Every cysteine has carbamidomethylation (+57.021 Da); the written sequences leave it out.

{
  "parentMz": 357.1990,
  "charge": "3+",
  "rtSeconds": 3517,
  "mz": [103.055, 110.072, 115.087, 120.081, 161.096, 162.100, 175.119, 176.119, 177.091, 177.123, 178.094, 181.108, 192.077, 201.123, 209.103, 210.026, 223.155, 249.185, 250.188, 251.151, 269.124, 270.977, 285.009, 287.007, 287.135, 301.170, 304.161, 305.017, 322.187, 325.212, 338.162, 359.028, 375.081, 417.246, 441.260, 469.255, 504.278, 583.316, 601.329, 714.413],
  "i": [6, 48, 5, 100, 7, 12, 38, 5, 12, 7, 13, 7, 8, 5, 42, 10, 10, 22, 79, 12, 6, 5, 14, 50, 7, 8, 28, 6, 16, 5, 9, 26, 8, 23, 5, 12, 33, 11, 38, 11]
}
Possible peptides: {"FAHLPSLER": "confident"}
PTMs: none | Monoisotopic mass: 1068.5716 Da | Explained intensity: 60% | Precursor neutral mass: 1068.575 Da
Interpreted peaks:
y1 175.119
y2 304.161
y3 417.246
y4 504.278
y5 601.329
y5^2 301.170
y6 714.413
b4 469.255
y2-NH3 287.135
y5-H2O 583.316
b3-H2O 338.162
a4 441.260
AH-CO internal 181.108
SL internal 201.123
AH internal 209.103
HL-CO internal 223.155
HL internal 251.151
AHL internal 322.187
imm. H 110.072
imm. F 120.081

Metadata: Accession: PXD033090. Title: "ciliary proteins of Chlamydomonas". The biological source of the sample is Chlamydomonas reinhardtii. Recorded for this sample: strain: 21gr (CC-1690, mt+); genotype: wild type; material: cilia. The protease here was trypsin. Fragmentation was carried out by HCD, with Q Exactive HF as the instrument.